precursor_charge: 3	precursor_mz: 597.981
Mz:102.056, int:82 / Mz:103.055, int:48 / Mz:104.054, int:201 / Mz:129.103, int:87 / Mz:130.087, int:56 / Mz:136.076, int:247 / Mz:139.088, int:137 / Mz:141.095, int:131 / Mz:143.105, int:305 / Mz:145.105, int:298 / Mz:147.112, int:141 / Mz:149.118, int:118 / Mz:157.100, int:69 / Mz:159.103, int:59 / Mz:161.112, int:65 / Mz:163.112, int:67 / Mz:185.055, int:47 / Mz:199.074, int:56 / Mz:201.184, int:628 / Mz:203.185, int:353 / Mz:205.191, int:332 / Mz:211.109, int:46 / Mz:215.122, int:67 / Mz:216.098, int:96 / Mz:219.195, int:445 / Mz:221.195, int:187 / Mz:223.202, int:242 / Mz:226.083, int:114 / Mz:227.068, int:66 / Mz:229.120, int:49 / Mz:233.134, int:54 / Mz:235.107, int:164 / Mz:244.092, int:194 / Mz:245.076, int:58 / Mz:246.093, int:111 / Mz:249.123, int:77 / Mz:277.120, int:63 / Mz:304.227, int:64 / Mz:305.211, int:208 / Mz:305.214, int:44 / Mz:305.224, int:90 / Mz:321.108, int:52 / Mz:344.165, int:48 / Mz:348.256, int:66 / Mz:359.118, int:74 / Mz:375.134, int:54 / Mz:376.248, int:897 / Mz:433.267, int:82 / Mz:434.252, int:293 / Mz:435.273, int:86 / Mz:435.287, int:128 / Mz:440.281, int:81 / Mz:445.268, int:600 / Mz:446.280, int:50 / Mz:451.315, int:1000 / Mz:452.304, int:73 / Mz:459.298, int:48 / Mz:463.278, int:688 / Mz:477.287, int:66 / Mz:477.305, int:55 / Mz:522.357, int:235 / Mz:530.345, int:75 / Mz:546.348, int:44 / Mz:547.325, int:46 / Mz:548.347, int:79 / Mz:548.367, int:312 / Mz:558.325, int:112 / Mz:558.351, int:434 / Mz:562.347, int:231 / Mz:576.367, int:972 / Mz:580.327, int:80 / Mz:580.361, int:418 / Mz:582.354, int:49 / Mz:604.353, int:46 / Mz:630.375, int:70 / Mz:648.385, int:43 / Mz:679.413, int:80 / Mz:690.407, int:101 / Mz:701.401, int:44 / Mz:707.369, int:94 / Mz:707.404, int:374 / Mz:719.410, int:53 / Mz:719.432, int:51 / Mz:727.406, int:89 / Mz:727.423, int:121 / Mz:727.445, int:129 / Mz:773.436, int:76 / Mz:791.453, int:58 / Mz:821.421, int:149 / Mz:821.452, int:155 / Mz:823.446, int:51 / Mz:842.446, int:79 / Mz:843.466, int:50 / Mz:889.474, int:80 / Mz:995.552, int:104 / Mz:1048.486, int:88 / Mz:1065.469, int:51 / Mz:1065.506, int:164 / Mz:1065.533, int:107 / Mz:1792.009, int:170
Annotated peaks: 451.32 y1, 576.37 b3, 376.25 b1, 463.28 b2, 445.27 b2-H2O, 558.35 b3-H2O, 580.36 y2, 707.40 b4, 548.37 a3, 562.35 y2-H2O, 305.21 cleaved tag, 104.05 immonium M, 244.09 internal NE, 1065.51 b7, 821.45 b5, 435.29 a2, 727.42 y3, 216.10 internal NE-CO, 1048.49 b7-NH3, 102.06 immonium E, 679.41 a4, 842.45 y4, 359.12 internal NED, 348.26 a1, 245.08 internal ED, 375.13 internal MNE
Candidate peptides:
* (itraq8)-ASLMNEDFEK(itraq8) | 0.99
Intensity explained: 48%; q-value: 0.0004; Source protein: Protein kinase C and casein kinase substrate in neurons 2 (PACSIN2, A0ABI7Y6R8); Protein positions: 157-166; Neutral mass: 1790.921 Da; Residues the ladder does not order: none

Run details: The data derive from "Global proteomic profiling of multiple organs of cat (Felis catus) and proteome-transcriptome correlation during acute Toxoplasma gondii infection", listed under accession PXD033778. Sample source (organism): Felis catus. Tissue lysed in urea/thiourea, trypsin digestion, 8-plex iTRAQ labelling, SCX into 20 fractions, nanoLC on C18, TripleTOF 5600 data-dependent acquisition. Digestion enzyme: trypsin. The measurements were made on TripleTOF 5600.